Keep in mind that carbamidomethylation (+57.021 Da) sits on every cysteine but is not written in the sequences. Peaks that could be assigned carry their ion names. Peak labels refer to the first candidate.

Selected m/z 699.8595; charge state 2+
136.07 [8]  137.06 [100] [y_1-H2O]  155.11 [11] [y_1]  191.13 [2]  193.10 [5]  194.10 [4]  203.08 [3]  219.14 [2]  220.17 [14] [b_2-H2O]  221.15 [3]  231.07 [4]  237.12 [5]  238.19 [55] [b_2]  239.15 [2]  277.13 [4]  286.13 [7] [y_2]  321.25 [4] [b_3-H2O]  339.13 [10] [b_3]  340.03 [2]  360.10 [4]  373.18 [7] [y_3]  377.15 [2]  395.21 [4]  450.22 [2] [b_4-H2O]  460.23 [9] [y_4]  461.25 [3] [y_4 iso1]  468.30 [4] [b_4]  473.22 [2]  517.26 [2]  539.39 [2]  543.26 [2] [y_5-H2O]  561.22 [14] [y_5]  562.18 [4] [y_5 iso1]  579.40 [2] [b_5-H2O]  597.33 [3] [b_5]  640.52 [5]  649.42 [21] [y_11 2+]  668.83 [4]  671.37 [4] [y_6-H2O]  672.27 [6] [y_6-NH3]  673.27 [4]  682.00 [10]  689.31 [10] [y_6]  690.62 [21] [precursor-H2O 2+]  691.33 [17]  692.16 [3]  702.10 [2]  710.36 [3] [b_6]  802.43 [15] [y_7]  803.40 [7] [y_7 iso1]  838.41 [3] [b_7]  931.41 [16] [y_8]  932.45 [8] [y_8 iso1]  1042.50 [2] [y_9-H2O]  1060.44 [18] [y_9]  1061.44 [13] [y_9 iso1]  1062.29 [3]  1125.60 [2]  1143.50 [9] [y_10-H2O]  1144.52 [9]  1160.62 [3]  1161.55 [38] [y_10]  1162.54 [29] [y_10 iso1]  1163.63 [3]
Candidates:
1) TK[Label:13C(6)15N(2)]TEELQTSSMK[Label:13C(6)15N(2)] [99%]
Formula: C44[13C]12H99N11[15N]4O23S
Precursor mass error: +0.1 ppm
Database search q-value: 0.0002
Protein match: Import motor subunit, mitochondrial (SSC1, P0CS90)
Position in protein: 615-626
Precursor neutral mass: 1397.704 Da
Stretches of unproven order: none

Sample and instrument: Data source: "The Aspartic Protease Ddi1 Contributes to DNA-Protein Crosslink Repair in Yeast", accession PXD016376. organism=Saccharomyces cerevisiae. The study asks whether the conserved aspartic protease Ddi1 helps repair DNA-protein crosslinks in budding yeast. Chromatin from yeast lacking WSS1 and DDI1, complemented with either wild-type DDI1 or the protease-dead ddi1-D220A and treated with hydroxyurea, was compared by SILAC proteomics. Sample conditions: material: chromatin fraction. enzyme=trypsin. Precursors were fragmented using HCD; instrument: Orbitrap Fusion. Low-resolution MS/MS; allow 0.5 m/z on fragment masses.